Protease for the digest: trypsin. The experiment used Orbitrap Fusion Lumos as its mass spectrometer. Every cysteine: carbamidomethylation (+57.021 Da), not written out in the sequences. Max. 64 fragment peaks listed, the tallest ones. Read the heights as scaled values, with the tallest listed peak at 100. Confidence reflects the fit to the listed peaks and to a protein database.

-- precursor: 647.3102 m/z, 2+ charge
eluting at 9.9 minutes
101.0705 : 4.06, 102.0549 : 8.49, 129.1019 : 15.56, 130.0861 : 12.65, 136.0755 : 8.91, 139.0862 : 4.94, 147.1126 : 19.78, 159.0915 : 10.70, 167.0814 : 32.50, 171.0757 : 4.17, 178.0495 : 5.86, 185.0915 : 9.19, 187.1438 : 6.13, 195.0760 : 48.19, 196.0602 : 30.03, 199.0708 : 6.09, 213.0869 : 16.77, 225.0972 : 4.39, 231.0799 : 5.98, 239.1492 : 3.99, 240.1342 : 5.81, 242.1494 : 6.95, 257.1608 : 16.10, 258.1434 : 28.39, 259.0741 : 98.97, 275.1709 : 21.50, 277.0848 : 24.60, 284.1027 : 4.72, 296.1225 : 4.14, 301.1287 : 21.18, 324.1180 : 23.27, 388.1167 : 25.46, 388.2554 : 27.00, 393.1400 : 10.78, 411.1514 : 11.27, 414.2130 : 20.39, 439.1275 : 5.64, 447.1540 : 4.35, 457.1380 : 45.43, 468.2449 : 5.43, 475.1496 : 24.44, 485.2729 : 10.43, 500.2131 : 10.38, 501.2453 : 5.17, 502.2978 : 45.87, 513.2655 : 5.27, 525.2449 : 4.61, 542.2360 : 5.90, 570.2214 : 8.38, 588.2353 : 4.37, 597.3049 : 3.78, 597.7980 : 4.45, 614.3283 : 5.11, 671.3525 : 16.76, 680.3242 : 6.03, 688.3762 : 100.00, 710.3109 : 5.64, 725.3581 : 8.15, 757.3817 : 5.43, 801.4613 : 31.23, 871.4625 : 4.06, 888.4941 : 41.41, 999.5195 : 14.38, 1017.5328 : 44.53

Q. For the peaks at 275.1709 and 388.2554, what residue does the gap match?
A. Here the gap is 113.0845, a match for leucine or isoleucine (L/I) with its residue mass of 113.0841.

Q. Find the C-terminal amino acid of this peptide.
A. K, that is, lysine.

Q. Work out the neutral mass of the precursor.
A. (m/z − 1.00728) × 2 = 1292.606 Da.

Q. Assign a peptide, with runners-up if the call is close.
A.
1. EM[+15.9949]ESIWNLQK [99%]

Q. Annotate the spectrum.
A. y1+ (147.1126) | y2+ (275.1709) | y3+ (388.2554) | y4+ (502.2978) | y5+ (688.3762) | y6+ (801.4613) | y7+ (888.4941) | y8+ (1017.5328) | b2+ (277.0848) | y1-H2O+ (129.1019) | y1-NH3+ (130.0861) | y2-H2O+ (257.1608) | y2-NH3+ (258.1434) | y4-NH3+ (485.2729) | y5-NH3+ (671.3525) | y7-NH3+ (871.4625) | y8-H2O+ (999.5195) | b2-CH4SO+ (213.0869) | b2-H2O+ (259.0741) | b3-H2O+ (388.1167) | b4-H2O+ (475.1496) | b5-H2O+ (588.2353) | a1+ (102.0549) | int(LQ) (242.1494) | int(WN) (301.1287) | int(IWN) (414.2130) | int(SIWN) (501.2453) | Q immonium (101.0705) | W immonium (159.0915)

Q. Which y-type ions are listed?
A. y1, y2, y3, y4, y5, y6, y7 and y8.